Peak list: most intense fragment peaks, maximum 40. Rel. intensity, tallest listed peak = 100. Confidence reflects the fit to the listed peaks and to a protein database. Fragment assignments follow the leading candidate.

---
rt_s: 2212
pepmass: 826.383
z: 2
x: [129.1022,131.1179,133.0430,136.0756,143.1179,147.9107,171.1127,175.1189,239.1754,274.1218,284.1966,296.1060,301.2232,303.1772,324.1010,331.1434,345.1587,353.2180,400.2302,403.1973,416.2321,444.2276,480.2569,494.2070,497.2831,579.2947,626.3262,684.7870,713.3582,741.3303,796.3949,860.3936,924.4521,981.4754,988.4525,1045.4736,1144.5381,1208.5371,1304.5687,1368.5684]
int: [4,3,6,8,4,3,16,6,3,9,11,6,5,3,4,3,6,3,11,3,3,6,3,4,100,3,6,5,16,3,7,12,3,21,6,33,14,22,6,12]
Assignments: 175.1189 -> y1 +R, 303.1772 -> y3 +GA, 400.2302 -> y4 +P, 497.2831 -> y5 +P, 626.3262 -> y6 +E, 713.3582 -> y7 +S, 860.3936 -> y8 +M(+15.99), 988.4525 -> y9 +Q, 1045.4736 -> y10 +G, 1208.5371 -> y11 +Y, 1368.5684 -> y12 +C(+57.02), 684.7870 -> y12++, 741.3303 -> y13++ +L, 171.1127 -> b2 +VA, 284.1966 -> b3 +L, 444.2276 -> b4 +C(+57.02), 480.2569 -> y5-NH3, 796.3949 -> y8-CH4SO, 924.4521 -> y9-CH4SO, 981.4754 -> y10-CH4SO, 1144.5381 -> y11-CH4SO, 1304.5687 -> y12-CH4SO, 143.1179 -> a2, 416.2321 -> a4, 274.1218 -> internal-LC(+57.02), 296.1060 -> internal-C(+57.02)Y-CO, 324.1010 -> internal-C(+57.02)Y, 345.1587 -> internal-ALC(+57.02), 494.2070 -> internal-LC(+57.02)YG, 133.0430 -> imm. C(cam), 136.0756 -> imm. Y
Assignment: VALC(+57.02)YGQM(+15.99)SEPPGAR (firm)
Bonds covered: 12 of 14
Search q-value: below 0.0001
Protein's organism: Sulfurospirillum multivorans
Precursor neutral mass: 1650.751 Da
Residues the ladder does not order: V1-A2, G13-A14

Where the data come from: Species listed for the study: Sulfurospirillum multivorans and Sulfurospirillum cavolei NBRC 109482. The sample: material: cells; extract: crude extract, short SDS gel cleanup. Enzyme: trypsin. Spectra from Orbitrap Fusion, fragmentation method HCD.